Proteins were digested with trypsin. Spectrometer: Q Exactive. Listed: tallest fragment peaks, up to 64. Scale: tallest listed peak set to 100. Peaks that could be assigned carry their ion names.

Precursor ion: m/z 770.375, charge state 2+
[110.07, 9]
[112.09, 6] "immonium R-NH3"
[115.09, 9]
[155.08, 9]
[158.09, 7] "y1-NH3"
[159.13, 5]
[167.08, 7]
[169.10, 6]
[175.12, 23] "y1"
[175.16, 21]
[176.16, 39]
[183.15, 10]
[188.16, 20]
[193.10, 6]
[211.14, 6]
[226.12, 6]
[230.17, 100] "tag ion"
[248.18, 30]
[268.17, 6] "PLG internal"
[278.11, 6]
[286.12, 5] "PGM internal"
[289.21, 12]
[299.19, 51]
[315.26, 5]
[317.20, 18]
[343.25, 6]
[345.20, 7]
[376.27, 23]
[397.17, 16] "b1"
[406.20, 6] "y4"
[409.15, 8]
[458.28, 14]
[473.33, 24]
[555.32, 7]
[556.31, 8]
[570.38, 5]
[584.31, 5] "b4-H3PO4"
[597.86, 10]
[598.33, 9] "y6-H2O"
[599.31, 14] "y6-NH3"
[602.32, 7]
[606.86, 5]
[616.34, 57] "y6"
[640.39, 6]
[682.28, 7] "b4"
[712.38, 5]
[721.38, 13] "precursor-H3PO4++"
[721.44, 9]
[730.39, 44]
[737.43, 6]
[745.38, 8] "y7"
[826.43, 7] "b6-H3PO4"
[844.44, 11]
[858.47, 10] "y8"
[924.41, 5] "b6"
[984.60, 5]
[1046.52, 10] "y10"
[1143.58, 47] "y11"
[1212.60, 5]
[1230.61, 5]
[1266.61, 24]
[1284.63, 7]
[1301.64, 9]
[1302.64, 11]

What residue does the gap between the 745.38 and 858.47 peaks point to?
The gap equals 113.09 and corresponds to leucine or isoleucine (L/I), which has a residue mass of 113.08.

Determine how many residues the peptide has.
It contains 12 residues.

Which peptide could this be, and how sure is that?
1. (tmt)-S(ph)PGMLEPLGSSR [0.99]

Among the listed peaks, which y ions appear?
y1, y4, y6, y7, y8, y10 and y11.

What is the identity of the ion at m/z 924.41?
The ion b6 accounts for m/z 924.41: the first 6 residues (SPGMLE), charge 1+.

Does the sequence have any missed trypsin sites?
No site was missed.

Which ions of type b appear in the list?
b1, b4 and b6.